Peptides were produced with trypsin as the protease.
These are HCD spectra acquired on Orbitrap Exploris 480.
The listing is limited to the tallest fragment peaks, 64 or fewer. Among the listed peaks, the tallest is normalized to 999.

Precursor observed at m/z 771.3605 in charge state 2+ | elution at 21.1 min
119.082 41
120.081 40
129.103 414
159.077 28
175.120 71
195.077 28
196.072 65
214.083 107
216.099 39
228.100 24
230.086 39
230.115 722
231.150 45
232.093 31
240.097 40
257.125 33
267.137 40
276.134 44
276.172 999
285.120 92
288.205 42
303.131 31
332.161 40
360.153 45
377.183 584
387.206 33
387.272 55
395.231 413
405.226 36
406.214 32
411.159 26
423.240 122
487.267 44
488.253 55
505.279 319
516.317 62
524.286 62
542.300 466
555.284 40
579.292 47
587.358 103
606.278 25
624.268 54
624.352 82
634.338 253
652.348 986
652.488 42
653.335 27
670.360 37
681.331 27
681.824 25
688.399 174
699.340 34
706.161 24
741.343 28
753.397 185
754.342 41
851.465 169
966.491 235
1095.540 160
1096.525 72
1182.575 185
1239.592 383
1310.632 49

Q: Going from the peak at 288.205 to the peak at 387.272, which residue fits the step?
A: Taking the difference yields 99.067, in agreement with valine (V), residue mass 99.068.

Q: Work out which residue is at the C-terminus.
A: Arginine (R).

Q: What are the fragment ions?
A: 175.120 (y(1) +R), 288.205 (y(2) +I), 387.272 (y(3) +V), 516.317 (y(4) +E), 587.358 (y(5) +A), 688.399 (y(6) +T), 851.465 (y(7) +Y), 966.491 (y(8) +D), 1095.540 (y(9) +E), 1182.575 (y(10) +S), 1239.592 (y(11) +G), 1310.632 (y(12) +A), 699.340 (y(13)²⁺ +S), 232.093 (b(3) +GSS), 303.131 (b(4) +A), 360.153 (b(5) +G), 214.083 (b(3)-H2O), 285.120 (b(4)-H2O), 332.161 (a(5)), 216.099 (internal SAG)

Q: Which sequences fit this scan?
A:
1. GSSAGSEDYTAEVIR: secure

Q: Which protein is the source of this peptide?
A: Molybdopterin molybdenumtransferase (GFC01_00415, A0A6N7ILB3, Desulfofundulus thermobenzoicus), residues 257 to 271; it is shared, with other genes numbering 1.

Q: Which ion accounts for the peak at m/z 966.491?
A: The ion y(8) gives the peak at m/z 966.491; it corresponds to the last 8 residues (DYTAEVIR), charge 1+.

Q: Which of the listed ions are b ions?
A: b3, b4 and b5.

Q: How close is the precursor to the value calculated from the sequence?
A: The m/z calculates to 771.3575, so the error is +3.8 ppm.